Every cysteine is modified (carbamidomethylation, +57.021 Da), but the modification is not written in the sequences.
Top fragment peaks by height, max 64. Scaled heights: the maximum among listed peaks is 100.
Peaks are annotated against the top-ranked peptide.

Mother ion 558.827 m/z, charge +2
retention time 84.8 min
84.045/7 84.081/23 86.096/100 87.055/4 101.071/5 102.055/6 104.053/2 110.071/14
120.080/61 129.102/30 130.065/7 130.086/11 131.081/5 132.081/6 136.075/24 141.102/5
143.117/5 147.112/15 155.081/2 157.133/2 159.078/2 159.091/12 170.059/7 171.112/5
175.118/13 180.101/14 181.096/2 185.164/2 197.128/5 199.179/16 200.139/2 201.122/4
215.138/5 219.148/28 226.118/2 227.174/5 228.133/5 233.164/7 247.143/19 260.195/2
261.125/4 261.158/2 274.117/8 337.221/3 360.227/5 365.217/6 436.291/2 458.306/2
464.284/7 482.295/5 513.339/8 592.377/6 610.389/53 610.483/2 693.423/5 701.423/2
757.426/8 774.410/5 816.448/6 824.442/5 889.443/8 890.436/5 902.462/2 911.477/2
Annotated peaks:
ion	m/z
y1 +K	147.112
y5	513.339
y6 +P	610.389
y7 +M[Oxidation]	757.426
b2 +VF	247.143
b3 +L	360.227
y1-H2O	129.102
y1-NH3	130.086
y7-CH4SO	693.423
a2	219.148
int(GL-CO)	143.117
int(PG)	155.081
int(GL)	171.112
int(FL-CO)	233.164
int(LM[Oxidation])	261.125
int(FL)	261.158
int(PPGL)	365.217
int(PPGLV)	464.284
imm. K-NH3	84.081
imm. L/I	86.096
imm. M	104.053
imm. F	120.080
Possible sequences: {"VFLM[Oxidation]PPGLVK": "99%"}
PTMs: oxidation on M4
Chemical formula: C54H89N11O12S
Calculated mass: 1115.6413 Da
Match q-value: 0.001
Protein match: SMP-LTD domain-containing protein (MEDL_28915, A0A8S3SA73)
Position in protein: 514-523
Measured neutral mass: 1115.639 Da
Stretches of unproven order: V1-F2, P6-V9

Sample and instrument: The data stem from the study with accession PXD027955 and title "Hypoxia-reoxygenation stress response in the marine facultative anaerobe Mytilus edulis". This one is from Mytilus edulis. Conditions of this sample: material: digestive gland mitochondria; extract: phosphoprotein enrichment; treatment: normoxic control. The protein sample was treated with trypsin for digestion. Run on Q Exactive.